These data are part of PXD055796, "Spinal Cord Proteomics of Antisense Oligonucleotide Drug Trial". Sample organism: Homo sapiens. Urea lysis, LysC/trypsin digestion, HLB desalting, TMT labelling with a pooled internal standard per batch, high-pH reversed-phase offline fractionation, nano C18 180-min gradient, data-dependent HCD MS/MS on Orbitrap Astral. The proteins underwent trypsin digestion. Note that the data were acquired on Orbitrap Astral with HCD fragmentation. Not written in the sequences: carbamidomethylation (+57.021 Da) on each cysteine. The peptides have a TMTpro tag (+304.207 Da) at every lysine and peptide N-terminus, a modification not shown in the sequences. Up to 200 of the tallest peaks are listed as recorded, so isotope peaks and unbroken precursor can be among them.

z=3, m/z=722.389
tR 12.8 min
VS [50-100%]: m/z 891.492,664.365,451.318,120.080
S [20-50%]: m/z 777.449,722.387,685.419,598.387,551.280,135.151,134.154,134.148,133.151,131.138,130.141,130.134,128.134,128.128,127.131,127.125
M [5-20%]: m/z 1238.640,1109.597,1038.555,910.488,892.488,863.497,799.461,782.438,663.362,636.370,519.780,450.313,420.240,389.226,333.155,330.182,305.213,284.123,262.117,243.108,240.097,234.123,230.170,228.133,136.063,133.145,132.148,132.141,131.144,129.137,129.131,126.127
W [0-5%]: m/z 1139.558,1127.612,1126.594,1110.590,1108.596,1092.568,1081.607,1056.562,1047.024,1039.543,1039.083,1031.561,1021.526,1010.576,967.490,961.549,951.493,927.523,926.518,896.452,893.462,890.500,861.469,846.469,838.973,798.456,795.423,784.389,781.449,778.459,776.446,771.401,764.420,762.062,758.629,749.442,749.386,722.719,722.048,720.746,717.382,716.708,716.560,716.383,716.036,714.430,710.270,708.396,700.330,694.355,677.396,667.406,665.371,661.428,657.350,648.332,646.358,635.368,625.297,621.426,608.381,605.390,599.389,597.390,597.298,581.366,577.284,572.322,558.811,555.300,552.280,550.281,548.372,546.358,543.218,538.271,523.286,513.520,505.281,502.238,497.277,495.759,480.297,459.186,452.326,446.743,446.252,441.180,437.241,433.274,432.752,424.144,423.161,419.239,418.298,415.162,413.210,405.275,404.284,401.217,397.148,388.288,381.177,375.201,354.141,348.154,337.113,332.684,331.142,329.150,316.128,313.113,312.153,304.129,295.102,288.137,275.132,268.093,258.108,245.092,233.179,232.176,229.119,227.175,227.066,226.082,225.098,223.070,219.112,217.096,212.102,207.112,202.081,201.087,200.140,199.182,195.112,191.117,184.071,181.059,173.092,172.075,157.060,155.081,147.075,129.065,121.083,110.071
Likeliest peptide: DMILNFAEQNSFK
Match probability: 0.99
Alternatives: none in contention
Modified residues: only the fixed ones
Monoisotopic mass: 2164.1484 Da
Explained intensity: 80%
Backbone bonds with an ion: 12 of 12
Protein's organism: Homo sapiens
Observed mass: 2164.145 Da
Order taken from the database: none
Peaks accounted for: 664.365 = b3 | 120.080 = Imm-F | 451.318 = y1 | 891.492 = b5 | 551.280 = b2 | 777.449 = b4 | 722.387 = prec³⁺ | 598.387 = y2 | 685.419 = y3 | 127.125 = reporter | 130.134 = reporter | 131.138 = reporter | 127.131 = reporter | 130.141 = reporter | 134.148 = reporter | 128.128 = reporter | 134.154 = reporter | 133.151 = reporter | 135.151 = reporter | 128.134 = reporter | 799.461 = y4 | 132.141 = reporter | 126.127 = reporter | 1038.555 = b6 | 228.133 = int. LN | 133.145 = reporter | 420.240 = b1 | 519.780 = y6-H2O²⁺ | 129.131 = reporter | 129.137 = reporter | 132.148 = reporter | 636.370 = a3 | 131.144 = reporter | 234.123 = int. NF-CO | 1109.597 = b7 | 240.097 = int. EQ-H2O | 892.488 = b5+i | 910.488 = y5-NH3 | 782.438 = y4-NH3 | 305.213 = cleaved tag | 262.117 = int. NF | 863.497 = a5 | 1238.640 = b8 | 243.108 = int. QN | 333.155 = int. NFA | 781.449 = y4-H2O | 452.326 = y1+i | 927.523 = y5 | 201.087 = int. AE | 1056.562 = y6 | 202.081 = int. NS | 191.117 = int. FA-CO | 716.383 = prec-H2O³⁺ | 219.112 = int. FA | 716.708 = prec-NH3³⁺ | 1039.543 = y6-NH3 | 173.092 = int. AE-CO | 778.459 = b4+i | 722.719 = prec³⁺+i | 1021.526 = b6-NH3 | 523.286 = a2 | 555.300 = y7-H2O²⁺ | 665.371 = b3+i | 121.083 = Imm-F+i | 375.201 = int. LNF | 348.154 = int. FAE | 552.280 = b2+i | 184.071 = int. NS-H2O | 258.108 = int. EQ | 599.389 = y2+i | 459.186 = int. EQNS | 667.406 = y3-H2O | 646.358 = b3-H2O | 581.366 = y2-NH3 | 227.175 = int. IL | 199.182 = int. IL-CO | 1081.607 = a7 | 200.140 = int. LN-CO | 1092.568 = b7-NH3